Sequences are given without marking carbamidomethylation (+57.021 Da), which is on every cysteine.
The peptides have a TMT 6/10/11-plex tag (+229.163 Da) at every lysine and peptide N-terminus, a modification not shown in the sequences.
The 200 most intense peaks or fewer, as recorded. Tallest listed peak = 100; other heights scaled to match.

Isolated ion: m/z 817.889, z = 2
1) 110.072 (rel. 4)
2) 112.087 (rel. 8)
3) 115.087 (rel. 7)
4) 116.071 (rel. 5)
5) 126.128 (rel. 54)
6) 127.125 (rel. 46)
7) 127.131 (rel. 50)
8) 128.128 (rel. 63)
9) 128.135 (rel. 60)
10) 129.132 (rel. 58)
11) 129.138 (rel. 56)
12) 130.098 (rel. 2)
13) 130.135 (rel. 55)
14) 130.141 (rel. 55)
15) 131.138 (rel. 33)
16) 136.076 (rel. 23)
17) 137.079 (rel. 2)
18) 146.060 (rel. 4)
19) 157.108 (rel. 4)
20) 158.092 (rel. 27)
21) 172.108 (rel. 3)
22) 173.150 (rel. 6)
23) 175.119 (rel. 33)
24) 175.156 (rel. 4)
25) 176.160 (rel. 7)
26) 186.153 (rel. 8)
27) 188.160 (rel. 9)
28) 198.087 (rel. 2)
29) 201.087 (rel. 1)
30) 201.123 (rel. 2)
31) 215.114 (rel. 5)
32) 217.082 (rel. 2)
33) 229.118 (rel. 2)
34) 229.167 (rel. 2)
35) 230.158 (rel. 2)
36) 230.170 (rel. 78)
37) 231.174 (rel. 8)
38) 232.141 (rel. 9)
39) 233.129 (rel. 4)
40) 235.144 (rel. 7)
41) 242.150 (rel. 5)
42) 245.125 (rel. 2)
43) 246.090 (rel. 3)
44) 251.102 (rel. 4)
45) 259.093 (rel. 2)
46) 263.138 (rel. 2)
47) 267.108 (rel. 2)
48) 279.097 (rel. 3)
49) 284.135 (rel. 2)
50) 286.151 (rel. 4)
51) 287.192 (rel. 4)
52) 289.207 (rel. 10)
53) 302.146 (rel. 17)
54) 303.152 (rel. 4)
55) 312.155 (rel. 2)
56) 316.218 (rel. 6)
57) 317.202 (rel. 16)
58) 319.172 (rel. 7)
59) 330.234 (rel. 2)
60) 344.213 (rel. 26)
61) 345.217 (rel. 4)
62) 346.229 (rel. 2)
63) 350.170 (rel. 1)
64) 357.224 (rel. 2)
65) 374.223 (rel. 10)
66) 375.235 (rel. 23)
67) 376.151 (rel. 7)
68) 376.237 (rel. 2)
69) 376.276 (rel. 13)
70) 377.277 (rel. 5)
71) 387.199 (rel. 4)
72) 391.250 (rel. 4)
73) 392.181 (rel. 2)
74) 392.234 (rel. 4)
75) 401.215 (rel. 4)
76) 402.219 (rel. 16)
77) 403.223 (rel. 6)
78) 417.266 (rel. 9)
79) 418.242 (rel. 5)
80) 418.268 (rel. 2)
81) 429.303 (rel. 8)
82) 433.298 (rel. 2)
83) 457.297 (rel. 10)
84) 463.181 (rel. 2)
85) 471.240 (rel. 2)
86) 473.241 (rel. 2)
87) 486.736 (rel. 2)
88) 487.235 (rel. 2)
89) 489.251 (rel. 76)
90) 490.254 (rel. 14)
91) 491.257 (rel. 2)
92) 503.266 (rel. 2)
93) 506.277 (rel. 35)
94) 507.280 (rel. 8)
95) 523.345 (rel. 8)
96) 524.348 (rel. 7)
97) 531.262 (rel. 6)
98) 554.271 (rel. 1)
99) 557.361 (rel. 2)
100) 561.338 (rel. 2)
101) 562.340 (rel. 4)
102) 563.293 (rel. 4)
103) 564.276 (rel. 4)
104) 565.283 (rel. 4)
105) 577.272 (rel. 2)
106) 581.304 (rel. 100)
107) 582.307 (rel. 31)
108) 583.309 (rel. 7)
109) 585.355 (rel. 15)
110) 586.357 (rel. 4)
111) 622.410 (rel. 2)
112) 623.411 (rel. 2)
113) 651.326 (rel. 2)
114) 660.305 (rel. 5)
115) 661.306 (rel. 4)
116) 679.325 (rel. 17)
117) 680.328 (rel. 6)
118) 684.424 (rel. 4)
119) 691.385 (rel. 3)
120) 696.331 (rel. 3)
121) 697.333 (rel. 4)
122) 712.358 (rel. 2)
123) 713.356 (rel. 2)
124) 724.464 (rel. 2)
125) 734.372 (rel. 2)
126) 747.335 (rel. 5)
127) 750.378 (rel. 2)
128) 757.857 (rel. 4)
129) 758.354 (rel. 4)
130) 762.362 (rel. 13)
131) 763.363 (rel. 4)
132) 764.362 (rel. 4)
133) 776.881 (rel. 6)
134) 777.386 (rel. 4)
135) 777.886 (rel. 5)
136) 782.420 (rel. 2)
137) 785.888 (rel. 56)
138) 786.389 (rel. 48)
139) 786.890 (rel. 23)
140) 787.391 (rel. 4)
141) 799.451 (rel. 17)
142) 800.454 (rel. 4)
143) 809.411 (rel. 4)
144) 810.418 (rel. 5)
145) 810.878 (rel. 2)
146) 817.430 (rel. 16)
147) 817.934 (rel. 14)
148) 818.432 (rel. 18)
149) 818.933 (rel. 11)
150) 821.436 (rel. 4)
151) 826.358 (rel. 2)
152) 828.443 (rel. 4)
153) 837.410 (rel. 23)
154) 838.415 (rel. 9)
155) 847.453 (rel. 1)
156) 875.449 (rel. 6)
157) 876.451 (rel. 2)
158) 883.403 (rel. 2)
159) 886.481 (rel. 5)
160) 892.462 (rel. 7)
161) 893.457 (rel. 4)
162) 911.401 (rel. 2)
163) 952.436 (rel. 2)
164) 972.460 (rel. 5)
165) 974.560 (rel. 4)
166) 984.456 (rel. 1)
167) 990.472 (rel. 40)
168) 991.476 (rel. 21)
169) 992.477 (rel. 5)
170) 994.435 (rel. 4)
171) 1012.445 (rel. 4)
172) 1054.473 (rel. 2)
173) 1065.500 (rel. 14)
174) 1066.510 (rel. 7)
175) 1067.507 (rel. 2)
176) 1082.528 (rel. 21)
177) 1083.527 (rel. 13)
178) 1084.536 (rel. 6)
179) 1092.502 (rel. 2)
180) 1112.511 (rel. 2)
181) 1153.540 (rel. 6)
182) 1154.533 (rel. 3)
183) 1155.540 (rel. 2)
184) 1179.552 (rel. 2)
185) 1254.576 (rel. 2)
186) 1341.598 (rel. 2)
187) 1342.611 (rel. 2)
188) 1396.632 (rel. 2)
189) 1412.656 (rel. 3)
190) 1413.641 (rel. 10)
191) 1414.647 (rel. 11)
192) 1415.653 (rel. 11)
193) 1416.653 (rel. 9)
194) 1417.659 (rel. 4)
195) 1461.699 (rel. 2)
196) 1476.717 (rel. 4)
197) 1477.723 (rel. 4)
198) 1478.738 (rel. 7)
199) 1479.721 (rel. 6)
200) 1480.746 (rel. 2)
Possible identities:
#1 SGDW[Trp->Kynurenin]M[Oxidation]IDYVSGR 90%
Molecular formula: C67[13C]4H108N17[15N]O24S
Share of listed intensity explained: 66%
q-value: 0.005
Observed mass: 1633.763 Da
Fragment ions:
175.119	y1
232.141	y2
319.172	y3
418.242	y4
581.304	y5
696.331	y6
809.411	y7
317.202	b1
374.223	b2
489.251	b3
679.325	b4
826.358	b5
1054.473	b7
157.108	y1-H2O
158.092	y1-NH3
215.114	y2-NH3
302.146	y3-NH3
401.215	y4-NH3
563.293	y5-H2O
564.276	y5-NH3
1082.528	y9-CH4SO
1254.576	y11-CH4SO
471.240	b3-H2O
762.362	b5-CH4SO
875.449	b6-CH4SO
990.472	b7-CH4SO
1153.540	b8-CH4SO
289.207	a1
346.229	a2
651.326	a4
785.888	precursor-CH4SO 2+
350.170	int YVS
376.151	int M[Oxidation]ID
392.181	int IDY
112.087	imm. R-NH3
136.076	imm. Y
230.170	tag ion
126.128	tag reporter
127.125	tag reporter
127.131	tag reporter
128.128	tag reporter
128.135	tag reporter
129.132	tag reporter
129.138	tag reporter
130.135	tag reporter
130.141	tag reporter
131.138	tag reporter
137.079	imm. Y isotope
231.174	tag ion isotope
303.152	y3-NH3 isotope
490.254	b3 isotope
491.257	b3 2nd isotope
582.307	y5 isotope
583.309	y5 2nd isotope
680.328	b4 isotope
763.363	b5-CH4SO isotope
786.389	precursor-CH4SO 2+ isotope
786.890	precursor-CH4SO 2+ 2nd isotope
787.391	precursor-CH4SO 2+ 3rd isotope
876.451	b6-CH4SO isotope
991.476	b7-CH4SO isotope
992.477	b7-CH4SO 2nd isotope
1083.527	y9-CH4SO isotope
1084.536	y9-CH4SO 2nd isotope
1154.533	b8-CH4SO isotope
1155.540	b8-CH4SO 2nd isotope

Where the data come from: The sample was sourced from Mus musculus. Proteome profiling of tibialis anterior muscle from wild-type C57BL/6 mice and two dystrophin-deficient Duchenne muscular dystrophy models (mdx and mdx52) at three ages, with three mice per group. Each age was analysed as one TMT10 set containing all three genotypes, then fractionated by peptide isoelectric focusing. Conditions of this sample: strain: C57BL/6 background; material: tibialis anterior muscle; health: mixed: healthy and Duchenne muscular dystrophy models; time: 16 weeks of age; multiplexed genotypes: wild type, mdx, mdx52 (3 mice each); fraction: IEF fraction 23. For digestion, trypsin was used. Peptides were fragmented with HCD and the spectra were recorded on Q Exactive.